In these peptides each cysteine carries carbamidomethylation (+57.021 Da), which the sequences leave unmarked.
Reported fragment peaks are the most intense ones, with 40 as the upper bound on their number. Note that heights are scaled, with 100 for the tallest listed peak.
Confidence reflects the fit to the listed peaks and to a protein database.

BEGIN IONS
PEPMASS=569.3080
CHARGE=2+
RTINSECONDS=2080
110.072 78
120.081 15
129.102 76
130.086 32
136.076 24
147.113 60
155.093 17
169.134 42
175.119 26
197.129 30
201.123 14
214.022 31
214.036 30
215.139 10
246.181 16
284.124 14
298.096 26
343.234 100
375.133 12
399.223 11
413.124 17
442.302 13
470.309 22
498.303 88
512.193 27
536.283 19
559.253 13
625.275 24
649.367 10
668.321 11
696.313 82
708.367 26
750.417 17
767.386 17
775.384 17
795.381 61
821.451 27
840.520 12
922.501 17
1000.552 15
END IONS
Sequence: HCDVLAVPVK
Probability correct: 0.99
Alternatives: n/a
Monoisotopic mass: 1136.6012 Da; Precursor mass error: +0.2 ppm; Share of listed intensity explained: 64%; Backbone bonds with an ion: 9 of 9; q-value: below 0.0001; Source protein: Zinc finger CCHC domain-containing protein 3 (ZCCHC3, Q9NUD5); Species: Homo sapiens; Precursor neutral mass: 1136.601 Da
Matched peaks:
* 147.113 = y1
* 246.181 = y2
* 343.234 = y3
* 442.302 = y4
* 840.520 = y8
* 1000.552 = y9
* 298.096 = b2
* 413.124 = b3
* 512.193 = b4
* 625.275 = b5
* 696.313 = b6
* 795.381 = b7
* 129.102 = y1-18
* 130.086 = y1-17
* 668.321 = a6
* 767.386 = a7
* 169.134 = internal-VP-28
* 197.129 = internal-VP
* 375.133 = internal-CDV
* 399.223 = internal-DVLA
* 110.072 = imm H

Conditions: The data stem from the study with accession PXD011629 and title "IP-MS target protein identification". The sample: material: SDS-PAGE gel band of immunoprecipitate; treatment: immunoprecipitation with monoclonal antibody; extract: antibody pull-down, in-gel digest. Digestion: trypsin. Ions fragmented via HCD.